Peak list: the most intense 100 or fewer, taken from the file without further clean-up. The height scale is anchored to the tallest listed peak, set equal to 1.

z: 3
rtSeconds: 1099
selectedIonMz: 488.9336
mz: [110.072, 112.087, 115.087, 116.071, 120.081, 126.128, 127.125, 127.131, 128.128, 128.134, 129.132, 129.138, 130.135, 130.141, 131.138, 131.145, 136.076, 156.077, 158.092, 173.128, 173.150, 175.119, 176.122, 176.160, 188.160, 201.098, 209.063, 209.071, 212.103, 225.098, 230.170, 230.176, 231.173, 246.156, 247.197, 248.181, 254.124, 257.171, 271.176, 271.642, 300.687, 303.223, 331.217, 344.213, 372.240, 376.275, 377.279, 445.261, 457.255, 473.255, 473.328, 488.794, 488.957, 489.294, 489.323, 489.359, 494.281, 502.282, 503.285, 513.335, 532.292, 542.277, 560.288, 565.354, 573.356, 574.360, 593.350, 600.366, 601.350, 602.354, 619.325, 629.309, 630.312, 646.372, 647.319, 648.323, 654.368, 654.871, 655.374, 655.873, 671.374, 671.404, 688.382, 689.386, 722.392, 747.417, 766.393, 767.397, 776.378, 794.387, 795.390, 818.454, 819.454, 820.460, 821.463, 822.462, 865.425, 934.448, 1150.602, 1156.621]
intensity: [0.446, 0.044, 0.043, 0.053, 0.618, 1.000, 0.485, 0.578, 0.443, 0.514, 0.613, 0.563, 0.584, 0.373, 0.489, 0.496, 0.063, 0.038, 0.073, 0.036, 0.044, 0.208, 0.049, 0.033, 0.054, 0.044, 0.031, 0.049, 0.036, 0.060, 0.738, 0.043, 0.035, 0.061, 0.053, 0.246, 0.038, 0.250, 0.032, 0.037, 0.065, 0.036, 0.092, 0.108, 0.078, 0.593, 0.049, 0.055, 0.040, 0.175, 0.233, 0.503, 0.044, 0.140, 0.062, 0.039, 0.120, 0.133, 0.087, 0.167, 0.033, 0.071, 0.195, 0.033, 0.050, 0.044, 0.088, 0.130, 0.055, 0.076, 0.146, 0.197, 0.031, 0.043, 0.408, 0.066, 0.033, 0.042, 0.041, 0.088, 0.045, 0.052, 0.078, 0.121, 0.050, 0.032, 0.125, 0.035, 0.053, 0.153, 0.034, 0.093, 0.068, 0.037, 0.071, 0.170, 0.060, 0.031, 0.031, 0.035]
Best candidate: (+229.16)-NESSFASHK(+229.16)
Match confidence: 99%
Modified residues: a TMT 6/10/11-plex tag on the N-terminus and a TMT 6/10/11-plex tag on K9 | Error: +1.0 ppm | From protein: Regulator of microtubule dynamics protein 1 (RMDN1, Q96DB5) | Location: 157-165 | Observed mass: 1463.779 Da | Order taken from the database: none
Fragment matches:
reporter ion	126.13
intact tag	230.17
immonium F	120.08
reporter ion	129.13
y1	376.28
reporter ion	130.14
reporter ion	127.13
reporter ion	129.14
reporter ion	128.13
reporter ion	131.15
reporter ion	131.14
reporter ion	127.13
immonium H	110.07
reporter ion	128.13
b4	647.32
reporter ion	130.14
y2^2	257.17
b4-H2O	629.31
b3	560.29
b2	473.26
y2	513.34
b5	794.39
a4	619.33
y3	600.37
a5	766.39
b1	344.21
b3-H2O	542.28
b4+i	648.32
y3^2	300.69
b6	865.43
SH internal	225.10
a2	445.26
b5-H2O	776.38
y4	671.40
y1+i	377.28
a5+i	767.40
intact tag+i	231.17
b5+i	795.39
a3	532.29
b4-H2O+i	630.31
b7-H2O	934.45

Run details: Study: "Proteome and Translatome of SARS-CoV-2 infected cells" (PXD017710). Taxon: Homo sapiens. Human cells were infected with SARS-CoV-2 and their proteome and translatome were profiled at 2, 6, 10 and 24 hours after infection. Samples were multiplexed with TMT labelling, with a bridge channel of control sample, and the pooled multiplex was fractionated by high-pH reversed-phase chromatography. Sample details: run type: fraction series; material: cells; fraction: 4. Proteins were cut into peptides with trypsin. The measurements used Q Exactive HF as the mass spectrometer and HCD for fragmentation.